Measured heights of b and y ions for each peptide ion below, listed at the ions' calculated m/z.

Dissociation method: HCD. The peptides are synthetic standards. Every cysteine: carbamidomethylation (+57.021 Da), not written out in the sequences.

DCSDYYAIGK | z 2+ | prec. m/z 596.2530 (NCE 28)
147.113(0.05) (y1)
204.134(0.56) (y2)
276.065(0.54) (b2)
317.218(0.25) (y3)
363.097(0.07) (b3)
388.255(0.23) (y4)
478.124(0.08) (b4)
538.740(0.11) (y9^2)
551.319(0.24) (y5)
641.187(0.04) (b5)
714.382(0.23) (y6)
804.250(0.02) (b6)
829.409(0.28) (y7)
875.288(0.06) (b7)
916.441(1.00) (y8)
988.372(0.01) (b8)

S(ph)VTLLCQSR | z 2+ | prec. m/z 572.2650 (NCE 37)
175.119(0.12) (y1)
262.151(0.07) (y2)
267.074(0.04) (b2)
332.166(0.01) (y5^2)
368.122(0.08) (b3)
390.210(0.11) (y3)
550.240(0.68) (y4)
663.324(1.00) (y5)
776.408(0.30) (y6)
877.456(0.24) (y7)

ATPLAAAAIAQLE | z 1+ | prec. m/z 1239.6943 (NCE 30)
148.060(0.07) (y1)
454.266(0.27) (b5)
525.303(0.42) (b6)
596.340(0.81) (b7)
667.377(1.00) (b8)
780.461(0.44) (b9)
851.499(0.24) (b10)

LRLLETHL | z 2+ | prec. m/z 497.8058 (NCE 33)
132.102(0.03) (y1)
269.161(0.39) (y2)
270.192(0.07) (b2)
313.205(0.01) (b5^2)
363.729(0.02) (b6^2)
370.208(0.17) (y3)
383.277(0.04) (b3)
432.259(0.41) (b7^2)
441.264(0.43) (y7^2)
496.361(0.10) (b4)
499.251(0.04) (y4)
612.335(0.03) (y5)
625.403(0.61) (b5)
725.419(0.06) (y6)
726.451(1.00) (b6)
863.510(0.09) (b7)
881.520(0.02) (y7)

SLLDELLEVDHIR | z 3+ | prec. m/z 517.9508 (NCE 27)
175.119(0.04) (y1)
201.123(0.47) (b2)
288.203(0.03) (y2)
314.207(0.04) (b3)
384.704(0.02) (y6^2)
425.262(0.06) (y3)
441.246(0.08) (y7^2)
497.788(0.11) (y8^2)
540.289(0.11) (y4)
562.309(0.17) (y9^2)
619.822(0.47) (y10^2)
639.357(0.14) (y5)
676.364(1.00) (y11^2)
732.906(0.02) (y12^2)
768.400(0.22) (y6)
881.484(0.16) (y7)
994.568(0.04) (y8)
1123.611(0.01) (y9)

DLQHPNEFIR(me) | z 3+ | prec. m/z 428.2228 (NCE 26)
189.135(0.10) (y1)
225.147(0.02) (y3^2)
229.118(0.13) (b2)
302.219(0.17) (y2)
395.216(0.26) (y6^2)
449.287(0.17) (y3)
463.746(0.18) (y7^2)
494.236(0.02) (b4)
527.775(0.12) (y8^2)
578.330(0.08) (y4)
584.317(0.02) (y9^2)
692.373(0.08) (y5)
705.331(0.01) (b6)
789.425(1.00) (y6)
834.374(0.03) (b7)

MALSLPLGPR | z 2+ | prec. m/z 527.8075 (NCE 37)
175.119(0.03) (y1)
203.085(0.47) (b2)
270.169(0.09) (y5^2)
316.169(0.09) (b3)
329.193(0.08) (y3)
403.201(0.04) (b4)
442.277(0.04) (y4)
539.330(1.00) (y5)
652.414(0.23) (y6)
739.446(0.84) (y7)
852.530(0.55) (y8)
923.567(0.27) (y9)

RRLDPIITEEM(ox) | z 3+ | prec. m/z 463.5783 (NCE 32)
166.053(1.00) (y1)
271.164(0.90) (b4^2)
295.096(0.02) (y2)
313.210(0.03) (b2)
319.690(0.04) (b5^2)
376.232(0.21) (b6^2)
432.774(0.21) (b7^2)
483.298(0.13) (b8^2)
541.320(0.36) (b4)
547.819(0.42) (b9^2)
612.341(0.26) (b10^2)
751.457(0.04) (b6)

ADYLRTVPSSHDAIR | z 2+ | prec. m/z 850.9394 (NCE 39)
175.119(0.81) (y1)
187.071(0.08) (b2)
288.203(0.06) (y2)
350.135(0.37) (b3)
359.240(1.00) (y3)
441.725(0.06) (y8^2)
463.219(0.05) (b4)
474.267(0.09) (y4)
611.326(0.12) (y5)
614.309(0.14) (b11^2)
619.320(0.16) (b5)
619.834(0.04) (y11^2)
671.823(0.47) (b12^2)
676.376(0.03) (y12^2)
698.358(0.08) (y6)
707.341(0.11) (b13^2)
720.367(0.10) (b6)
757.907(0.74) (y13^2)
785.390(0.07) (y7)
819.436(0.23) (b7)
882.443(0.86) (y8)
981.511(0.18) (y9)
1003.521(0.07) (b9)
1082.559(0.32) (y10)
1090.553(0.17) (b10)
1227.612(0.04) (b11)
1342.639(0.25) (b12)

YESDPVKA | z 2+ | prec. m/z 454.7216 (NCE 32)
207.639(0.02) (y4^2)
218.150(0.89) (y2)
293.113(0.52) (b2)
317.218(0.06) (y3)
380.145(0.04) (b3)
414.271(1.00) (y4)
495.172(0.09) (b4)
529.298(0.06) (y5)
592.225(0.07) (b5)
616.330(0.67) (y6)
691.293(0.02) (b6)
745.373(0.45) (y7)